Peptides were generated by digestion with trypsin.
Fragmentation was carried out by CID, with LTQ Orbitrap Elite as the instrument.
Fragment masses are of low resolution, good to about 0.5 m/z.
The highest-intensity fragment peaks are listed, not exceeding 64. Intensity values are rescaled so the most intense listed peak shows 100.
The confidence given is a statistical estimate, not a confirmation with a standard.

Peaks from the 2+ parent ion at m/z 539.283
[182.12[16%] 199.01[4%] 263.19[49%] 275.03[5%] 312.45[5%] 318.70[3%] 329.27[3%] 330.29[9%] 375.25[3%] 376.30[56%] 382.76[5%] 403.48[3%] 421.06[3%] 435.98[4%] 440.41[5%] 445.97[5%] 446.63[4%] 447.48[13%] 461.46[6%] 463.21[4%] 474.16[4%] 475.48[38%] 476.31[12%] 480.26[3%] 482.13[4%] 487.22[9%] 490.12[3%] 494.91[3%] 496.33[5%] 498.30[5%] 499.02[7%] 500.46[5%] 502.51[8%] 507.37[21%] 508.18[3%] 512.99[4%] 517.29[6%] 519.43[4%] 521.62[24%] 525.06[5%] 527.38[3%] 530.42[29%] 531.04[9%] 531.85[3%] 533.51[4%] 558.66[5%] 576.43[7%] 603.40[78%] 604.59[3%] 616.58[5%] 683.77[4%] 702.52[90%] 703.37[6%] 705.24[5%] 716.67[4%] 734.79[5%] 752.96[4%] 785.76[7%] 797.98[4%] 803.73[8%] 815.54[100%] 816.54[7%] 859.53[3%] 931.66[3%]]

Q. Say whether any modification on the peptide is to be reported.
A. The answer is yes: oxidation on M2.

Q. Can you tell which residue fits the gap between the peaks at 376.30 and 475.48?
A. Gap 99.18: valine (V), residue mass 99.07.

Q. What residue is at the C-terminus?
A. The residue is lysine (K).

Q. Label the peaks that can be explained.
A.
y5	502.51
y6	603.40
y7	702.52
y8	815.54
b2	263.19
b3	376.30
b4	475.48
b5	576.43
b7	803.73
b9	931.66
a4	447.48
precursor-18^2+	530.42
b4 13C	476.31
y6 13C	604.59
y7 13C	703.37
y8 13C	816.54

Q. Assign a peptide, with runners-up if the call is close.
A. DM[Oxidation]IVTNLGAK
Match confidence: very strong

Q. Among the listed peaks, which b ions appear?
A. b2, b3, b4, b5, b7 and b9.